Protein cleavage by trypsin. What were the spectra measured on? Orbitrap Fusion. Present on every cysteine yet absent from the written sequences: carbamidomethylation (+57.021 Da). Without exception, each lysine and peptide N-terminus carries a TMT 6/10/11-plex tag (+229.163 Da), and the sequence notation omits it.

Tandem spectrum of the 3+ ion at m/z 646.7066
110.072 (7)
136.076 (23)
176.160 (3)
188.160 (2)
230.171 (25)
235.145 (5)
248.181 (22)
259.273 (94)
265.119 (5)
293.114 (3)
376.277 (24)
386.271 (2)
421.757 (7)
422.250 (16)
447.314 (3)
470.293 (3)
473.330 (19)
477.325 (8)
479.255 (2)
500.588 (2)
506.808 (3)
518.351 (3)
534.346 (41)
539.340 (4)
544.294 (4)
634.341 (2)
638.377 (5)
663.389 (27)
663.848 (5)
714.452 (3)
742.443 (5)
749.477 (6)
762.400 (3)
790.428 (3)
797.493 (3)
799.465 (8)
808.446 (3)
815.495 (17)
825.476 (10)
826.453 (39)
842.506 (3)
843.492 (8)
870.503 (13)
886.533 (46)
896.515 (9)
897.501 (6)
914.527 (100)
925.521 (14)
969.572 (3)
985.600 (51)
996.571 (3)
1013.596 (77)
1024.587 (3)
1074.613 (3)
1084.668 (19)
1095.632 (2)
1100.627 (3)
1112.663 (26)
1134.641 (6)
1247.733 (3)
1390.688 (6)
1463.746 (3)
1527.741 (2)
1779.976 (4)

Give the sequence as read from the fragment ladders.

A precursor at m/z 646.7066 with charge 3+ means a neutral mass of 1937.098 Da.

y ladder as read from the C-terminus, with water plus a proton (19.018) as the base:
y1 376.277: +357.259 = K(+229.16)
y2 477.325: +101.048 = T
y3 534.346: +57.021 = G
y4 663.389: +129.043 = E
y5 826.453: +163.064 = Y
y6 925.521: +99.068 = V
y7 1024.587: +99.066 = V
y8 1095.632: +71.045 = A
Subtract the last y ion from the whole peptide (MH+): 842.47 = a gap, not read here

b ladder, starting at 1.007 for a proton, read from the N-terminus:
b1 386.271: +385.264 = R with the terminal +229.16
b? 742.443: +356.172 = a gap, not read here
b? 843.492: +101.049 = T
b? 914.527: +71.035 = A
b? 1013.596: +99.069 = V
b? 1112.663: +99.067 = V

The steps fix R(356.172 Da)TAVVYEGTK, where a mass stands for residues that they leave open.

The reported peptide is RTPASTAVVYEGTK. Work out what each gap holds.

356.172 Da is TPAS, whose residues add up to 356.170.
Total: 1937.099 Da calculated, 1937.098 Da from the precursor.

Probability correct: 0.99
Annotated peaks: imm. Y (136.076); intact tag (230.171); int. YE-CO (265.119); int. YE (293.114); y1 (376.277); b1 (386.271); b6^2 (422.250); b2-NH3 (470.293); y2 (477.325); y3 (534.346); y4 (663.389); a5 (714.452); b5 (742.443); y5-H2O (808.446); a6 (815.495); b6-H2O (825.476); y5 (826.453); b6 (843.492); a7 (886.533); b7-H2O (896.515); b7-NH3 (897.501); b7 (914.527); y6 (925.521); a8 (985.600); b8-NH3 (996.571); b8 (1013.596); y7 (1024.587); a9 (1084.668); y8 (1095.632); b9 (1112.663)